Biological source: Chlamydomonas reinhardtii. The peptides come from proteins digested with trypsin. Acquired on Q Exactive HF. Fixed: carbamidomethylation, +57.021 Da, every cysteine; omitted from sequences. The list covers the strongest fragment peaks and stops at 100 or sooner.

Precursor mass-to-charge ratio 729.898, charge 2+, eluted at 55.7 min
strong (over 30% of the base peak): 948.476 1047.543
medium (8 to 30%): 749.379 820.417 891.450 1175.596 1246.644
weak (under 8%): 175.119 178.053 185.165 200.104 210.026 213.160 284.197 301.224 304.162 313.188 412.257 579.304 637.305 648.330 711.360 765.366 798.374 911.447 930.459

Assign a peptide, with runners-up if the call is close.
VLAQVGAATGSSLER
How sure: 0.99

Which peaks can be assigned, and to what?
175.12 -> y1+ | 185.17 -> a2+ | 200.10 -> internal-AQ | 213.16 -> b2+ | 284.20 -> b3+ | 304.16 -> y2+ | 313.19 -> internal-LAQ | 412.26 -> b4+ | 579.30 -> y12-H2O++ | 648.33 -> y6+ | 749.38 -> y7+ | 820.42 -> y8+ | 891.45 -> y9+ | 930.46 -> y10-H2O+ | 948.48 -> y10+ | 1047.54 -> y11+ | 1175.60 -> y12+ | 1246.64 -> y13+

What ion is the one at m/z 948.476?
Assignment for m/z 948.476: y10+, i.e. the last 10 residues (GAATGSSLER), charge 1+.

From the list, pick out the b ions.
b2, b3 and b4.

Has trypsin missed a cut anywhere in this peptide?
None were missed.